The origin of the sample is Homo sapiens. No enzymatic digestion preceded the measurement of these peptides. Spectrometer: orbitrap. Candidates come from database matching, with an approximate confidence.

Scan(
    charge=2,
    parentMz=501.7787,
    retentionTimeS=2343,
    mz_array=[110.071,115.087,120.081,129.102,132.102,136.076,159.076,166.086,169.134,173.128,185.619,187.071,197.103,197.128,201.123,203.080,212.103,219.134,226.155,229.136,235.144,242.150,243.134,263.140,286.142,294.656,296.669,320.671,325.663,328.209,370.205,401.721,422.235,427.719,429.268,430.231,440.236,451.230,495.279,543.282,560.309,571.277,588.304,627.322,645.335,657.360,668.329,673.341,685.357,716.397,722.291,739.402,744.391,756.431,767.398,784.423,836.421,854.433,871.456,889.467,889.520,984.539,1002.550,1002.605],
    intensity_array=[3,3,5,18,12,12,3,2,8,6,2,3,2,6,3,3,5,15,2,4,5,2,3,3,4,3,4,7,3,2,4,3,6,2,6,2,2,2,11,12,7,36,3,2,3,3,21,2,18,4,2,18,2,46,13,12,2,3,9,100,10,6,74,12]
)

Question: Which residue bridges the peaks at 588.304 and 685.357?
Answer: The gap equals 97.053 and corresponds to proline (P), which has a residue mass of 97.053.

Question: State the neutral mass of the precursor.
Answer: Mass (neutral) 1001.543 Da, computed as (m/z − 1.00728) × 2.

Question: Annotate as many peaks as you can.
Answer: {"p+": 1002.550, "a7+": 756.431, "b5-NH3+": 571.277, "b6-NH3+": 668.329, "b6+": 685.357, "y2+": 219.134, "b7-NH3+": 767.398, "b7+": 784.423, "y1+": 132.102, "b8+": 871.456, "a5+": 560.309, "b5-NH3++": 286.142, "b4++": 229.136, "y2-H2O+": 201.123, "a6+": 657.360, "b5++": 294.656, "b8-NH3+": 854.433, "b5+": 588.304, "b2-NH3+": 197.103, "b4-NH3+": 440.236, "b8-NH3++": 427.719}

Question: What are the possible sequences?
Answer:
1. GRRSMPVSL: very strong, 99%

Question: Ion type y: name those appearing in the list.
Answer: y1 and y2.

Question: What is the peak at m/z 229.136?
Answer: For m/z 229.136, the assignment is b4++: the first 4 residues (GRRS), charge 2+.

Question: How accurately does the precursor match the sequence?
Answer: Referenced to the computed m/z of 501.7793, the error is -1.2 ppm.